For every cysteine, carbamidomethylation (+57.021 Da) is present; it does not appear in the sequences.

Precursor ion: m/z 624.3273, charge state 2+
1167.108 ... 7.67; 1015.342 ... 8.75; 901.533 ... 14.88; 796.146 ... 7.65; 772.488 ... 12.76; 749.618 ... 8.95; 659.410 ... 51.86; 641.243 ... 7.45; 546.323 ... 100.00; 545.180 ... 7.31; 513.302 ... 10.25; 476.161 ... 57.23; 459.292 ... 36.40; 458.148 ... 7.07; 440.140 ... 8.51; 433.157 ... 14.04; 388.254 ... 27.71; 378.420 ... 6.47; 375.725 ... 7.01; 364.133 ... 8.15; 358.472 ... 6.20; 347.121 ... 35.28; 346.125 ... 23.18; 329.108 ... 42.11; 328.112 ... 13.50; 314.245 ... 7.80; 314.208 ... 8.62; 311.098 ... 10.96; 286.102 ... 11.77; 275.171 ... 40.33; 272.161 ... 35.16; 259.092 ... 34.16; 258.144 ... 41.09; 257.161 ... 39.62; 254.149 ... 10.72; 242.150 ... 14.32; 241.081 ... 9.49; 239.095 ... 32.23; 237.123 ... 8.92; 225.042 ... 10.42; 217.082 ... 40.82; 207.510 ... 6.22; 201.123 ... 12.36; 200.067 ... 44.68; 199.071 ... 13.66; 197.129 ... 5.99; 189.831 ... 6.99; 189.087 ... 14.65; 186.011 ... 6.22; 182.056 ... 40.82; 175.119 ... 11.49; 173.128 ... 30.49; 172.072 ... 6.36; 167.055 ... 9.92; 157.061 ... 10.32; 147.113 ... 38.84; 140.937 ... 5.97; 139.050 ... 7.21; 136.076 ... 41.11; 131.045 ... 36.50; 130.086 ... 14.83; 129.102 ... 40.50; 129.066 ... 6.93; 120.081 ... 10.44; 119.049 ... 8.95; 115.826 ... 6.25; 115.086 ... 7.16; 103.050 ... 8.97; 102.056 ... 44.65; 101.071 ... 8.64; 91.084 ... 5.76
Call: (+43.01)-SSEELLSALQK
Assignment confidence: 99%
Modified residues: carbamylation on the N-terminus
Elemental formula: C52H90N14O21
Mass error: -0.4 ppm
Intensity explained: 72%
Bond coverage: 9 of 10
Species: Homo sapiens
Residues whose order the peaks leave open: S2-E3
Identified fragments: y5 (546.323); b4 (476.161); y6 (659.410); b2-H2O (200.067); immonium E (102.056); b3-H2O (329.108); y2-NH3 (258.144); SE internal (217.082); y1-H2O (129.102); y2 (275.171); y2-H2O (257.161); y1 (147.113); b1 (131.045); y4 (459.292); b3 (347.121); LSA internal (272.161); EE internal (259.092); LS-CO internal (173.128); y3 (388.254); SEE internal (346.125); y8 (901.533); y1-NH3 (130.086); SE-CO internal (189.087); LQ internal (242.150); SE-H2O internal (199.071); SEE-H2O internal (328.112); y7 (772.488); LS internal (201.123); LSA-H2O internal (254.149); EE-H2O internal (241.081); a1 (103.050); immonium Q (101.071); LLS internal (314.208); b4-H2O (458.148)

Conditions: Species of origin: Homo sapiens. Experimental condition: material: lung tissue; clinical group: lung squamous cell carcinoma tumor; method: label-free LC-MS/MS, Q Exactive, basic reversed-phase fractionation; fraction: bRPLC fraction 02. Protease: trypsin. Frag. method: HCD.